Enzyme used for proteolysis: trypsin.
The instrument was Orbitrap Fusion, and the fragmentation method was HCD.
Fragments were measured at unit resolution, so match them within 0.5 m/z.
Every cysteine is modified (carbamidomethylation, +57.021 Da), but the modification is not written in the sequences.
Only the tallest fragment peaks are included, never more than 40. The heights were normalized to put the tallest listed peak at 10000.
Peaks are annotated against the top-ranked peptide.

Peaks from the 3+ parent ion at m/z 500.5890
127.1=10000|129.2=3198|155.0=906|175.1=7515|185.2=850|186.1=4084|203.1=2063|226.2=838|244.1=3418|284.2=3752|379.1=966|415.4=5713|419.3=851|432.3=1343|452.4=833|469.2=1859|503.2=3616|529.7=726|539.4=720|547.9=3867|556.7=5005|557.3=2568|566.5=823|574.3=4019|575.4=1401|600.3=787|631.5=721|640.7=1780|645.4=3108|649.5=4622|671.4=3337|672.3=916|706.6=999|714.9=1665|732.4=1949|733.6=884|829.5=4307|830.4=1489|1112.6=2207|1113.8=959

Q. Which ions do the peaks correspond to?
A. 244.1 [y2 +PK]; 432.3 [y4 +ST]; 503.2 [y5 +A]; 574.3 [y6 +A]; 645.4 [y7 +A]; 732.4 [y8 +S]; 829.5 [y9 +P]; 415.4 [y9++]; 1112.6 [y12 +PGE]; 556.7 [y12++]; 649.5 [y14++ +GK]; 714.9 [y15++ +M]; 203.1 [b2 +AM]; 671.4 [b7]; 129.2 [y1-H2O]; 226.2 [y2-H2O]; 185.2 [b2-H2O]; 419.3 [b9-H2O++]; 175.1 [a2]; 575.4 [y6 isotope]; 672.3 [b7 isotope]; 733.6 [y8 isotope]; 830.4 [y9 isotope]; 1113.8 [y12 isotope]

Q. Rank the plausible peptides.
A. {"AMGKPGEPSAAASTPK": "99%"}

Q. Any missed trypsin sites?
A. Missed cleavages: none.

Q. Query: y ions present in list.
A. y2, y4, y5, y6, y7, y8, y9, y12, y14 and y15.